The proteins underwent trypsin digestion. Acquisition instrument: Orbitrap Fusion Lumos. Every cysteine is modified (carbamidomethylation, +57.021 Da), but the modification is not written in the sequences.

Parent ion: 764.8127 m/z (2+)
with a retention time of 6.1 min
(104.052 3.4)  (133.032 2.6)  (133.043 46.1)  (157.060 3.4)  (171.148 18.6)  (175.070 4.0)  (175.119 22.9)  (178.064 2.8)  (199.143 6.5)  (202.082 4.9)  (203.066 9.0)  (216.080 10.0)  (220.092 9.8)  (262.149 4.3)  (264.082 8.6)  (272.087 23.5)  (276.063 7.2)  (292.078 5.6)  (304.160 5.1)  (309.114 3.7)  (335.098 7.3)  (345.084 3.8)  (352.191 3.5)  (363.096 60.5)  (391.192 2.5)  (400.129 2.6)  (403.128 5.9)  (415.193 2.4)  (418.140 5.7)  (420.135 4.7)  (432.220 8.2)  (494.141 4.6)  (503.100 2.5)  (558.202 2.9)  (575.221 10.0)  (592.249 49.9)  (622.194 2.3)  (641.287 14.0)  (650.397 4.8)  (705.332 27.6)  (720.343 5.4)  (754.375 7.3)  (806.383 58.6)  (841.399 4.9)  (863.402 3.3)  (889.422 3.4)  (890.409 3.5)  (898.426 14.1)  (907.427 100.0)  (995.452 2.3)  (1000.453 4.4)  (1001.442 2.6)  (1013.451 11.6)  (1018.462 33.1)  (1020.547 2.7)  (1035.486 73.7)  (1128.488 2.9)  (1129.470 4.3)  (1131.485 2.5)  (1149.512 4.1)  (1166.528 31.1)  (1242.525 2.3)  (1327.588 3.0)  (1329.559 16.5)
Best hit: SDCMQTTICQER [near certain, 99%]
Formula: C57H97N19O24S3
Theoretical neutral mass: 1527.6116 Da
Bond coverage: 10 of 11
Measured neutral mass: 1527.611 Da
Identified fragments:
- immonium M, 104.05
- immonium C(cam), 133.04
- a2, 175.07
- y1, 175.12
- b2, 203.07
- int. CM-CO, 264.08
- int. DC, 276.06
- int. CM, 292.08
- y2, 304.16
- a3, 335.10
- b3-H2O, 345.08
- b3, 363.10
- int. CQE-H2O, 400.13
- y3-NH3, 415.19
- int. CQE, 418.14
- int. CMQ, 420.14
- y3, 432.22
- b4, 494.14
- y4-NH3, 575.22
- y4, 592.25
- b5, 622.19
- y5, 705.33
- y6, 806.38
- y7-H2O, 889.42
- y7-NH3, 890.41
- y7, 907.43
- y8-NH3, 1018.46
- y8, 1035.49
- y9, 1166.53